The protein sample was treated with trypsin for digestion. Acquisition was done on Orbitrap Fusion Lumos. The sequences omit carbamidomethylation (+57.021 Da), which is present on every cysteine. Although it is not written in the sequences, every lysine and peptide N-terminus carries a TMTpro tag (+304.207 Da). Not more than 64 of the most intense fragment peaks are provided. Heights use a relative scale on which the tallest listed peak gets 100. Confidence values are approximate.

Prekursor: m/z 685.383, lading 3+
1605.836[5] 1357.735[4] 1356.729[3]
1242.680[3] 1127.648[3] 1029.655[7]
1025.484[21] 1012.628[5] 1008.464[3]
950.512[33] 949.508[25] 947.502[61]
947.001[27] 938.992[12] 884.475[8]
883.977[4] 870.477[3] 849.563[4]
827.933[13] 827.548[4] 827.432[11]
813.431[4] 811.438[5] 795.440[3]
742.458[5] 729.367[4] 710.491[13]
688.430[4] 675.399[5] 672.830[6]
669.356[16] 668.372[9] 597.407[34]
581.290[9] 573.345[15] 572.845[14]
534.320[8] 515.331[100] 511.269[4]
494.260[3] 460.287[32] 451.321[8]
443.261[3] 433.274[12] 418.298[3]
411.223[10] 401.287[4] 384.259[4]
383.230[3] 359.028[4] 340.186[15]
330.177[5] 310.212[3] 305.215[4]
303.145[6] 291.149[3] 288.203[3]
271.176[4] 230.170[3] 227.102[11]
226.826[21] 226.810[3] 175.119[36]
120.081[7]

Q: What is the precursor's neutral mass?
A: It is 2053.127 Da, since (m/z − 1.00728) × 3 gives that value.

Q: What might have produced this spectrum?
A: QTFNDDYRIPVLIR
P(correct): 99%

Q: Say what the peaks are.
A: y1 (175.12), y2 (288.20), y3 (401.29), y5 (597.41), y6 (710.49), y8 (1029.66), y8(2+) (515.33), y9(2+) (572.85), y13(2+) (811.44), b1 (433.27), b2 (534.32), b6 (1025.48), b8(2+) (672.83), b9(2+) (729.37), b11(2+) (827.43), b12(2+) (883.98), y2-NH3 (271.18), y3-NH3 (384.26), y7-NH3 (849.56), y8-NH3 (1012.63), y9-NH3 (1127.65), y10-NH3 (1242.68), y11-NH3 (1356.73), b6-NH3 (1008.46), internal IPV (310.21), immonium F (120.08), tag ion (305.22), y9(2+) isotope (573.35), b11(2+) isotope (827.93), b12(2+) isotope (884.48), y11-NH3 isotope (1357.74)